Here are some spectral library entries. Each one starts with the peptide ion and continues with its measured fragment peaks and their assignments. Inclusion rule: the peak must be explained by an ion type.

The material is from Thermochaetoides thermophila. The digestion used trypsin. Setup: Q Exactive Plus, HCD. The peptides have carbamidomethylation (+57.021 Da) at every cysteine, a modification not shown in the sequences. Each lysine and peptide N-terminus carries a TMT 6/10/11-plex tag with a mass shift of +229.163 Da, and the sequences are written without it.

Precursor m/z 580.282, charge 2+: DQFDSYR
112.087 <3> [imm. R-NH3]
120.081 <3> [imm. F]
136.075 <23> [imm. Y]
158.092 <13> [y1-NH3+]
175.118 <43> [y1+]
223.107 <6> [int(SY-CO)]
230.170 <21> [tag ion]
251.102 <3> [int(SY)]
321.155 <9> [y2-NH3+]
338.181 <4> [y2+]
345.196 <22> [b1+]
408.186 <4> [y6++]
425.213 <81> [y3+]
445.260 <4> [a2+]
473.254 <17> [b2+]
523.213 <4> [y4-NH3+]
540.240 <3> [y4+]
571.276 <9> [precursor-H2O++]
592.327 <5> [a3+]
620.322 <10> [b3+]
687.308 <6> [y5+]
735.350 <100> [b4+]
794.386 <5> [a5+]
797.355 <3> [y6-H2O+]
798.347 <4> [y6-NH3+]
804.370 <11> [b5-H2O+]
815.367 <31> [y6+]
822.382 <40> [b5+]
957.449 <10> [a6+]
967.427 <3> [b6-H2O+]
985.440 <10> [b6+]
Estimated confidence: 99%

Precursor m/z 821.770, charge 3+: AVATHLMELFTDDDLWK
110.071 <21> [imm. H]
120.080 <3> [imm. F]
159.091 <1> [imm. W]
217.136 <3> [int(LM-CO)]
230.170 <8> [tag ion]
245.130 <3> [int(LM)]
261.090 <4> [int(ME)]
346.207 <12> [b5-H2O++]
355.212 <77> [b5++]
374.173 <7> [int(LME)]
376.275 <28> [y1+]
400.275 <3> [b2+]
411.754 <62> [b6++]
471.312 <7> [b3+]
477.274 <26> [b7++]
521.242 <2> [int(MELF)]
532.791 <2> [b8-H2O++]
541.796 <100> [b8++]
554.348 <7> [b4-H2O+]
562.354 <37> [y2+]
572.359 <34> [b4+]
589.332 <2> [b9-H2O++]
598.338 <26> [b9++]
671.871 <6> [b10++]
675.438 <18> [y3+]
681.424 <7> [a5+]
709.418 <28> [b5+]
713.392 <3> [b11-H2O++]
779.909 <2> [b12++]
790.465 <14> [y4+]
885.934 <2> [b14-H2O++]
894.935 <6> [b14++]
895.437 <7> [b14++ isotope]
905.493 <18> [y5+]
953.545 <4> [b7+]
1020.518 <23> [y6+]
1082.583 <6> [b8+]
1121.565 <39> [y7+]
1195.670 <2> [b9+]
1250.627 <4> [y8-H2O+]
1268.634 <31> [y8+]
1363.714 <2> [y9-H2O+]
1381.720 <8> [y9+]
1492.739 <2> [y10-H2O+]
1510.762 <6> [y10+]
1641.809 <4> [y11+]
Estimated confidence: 99%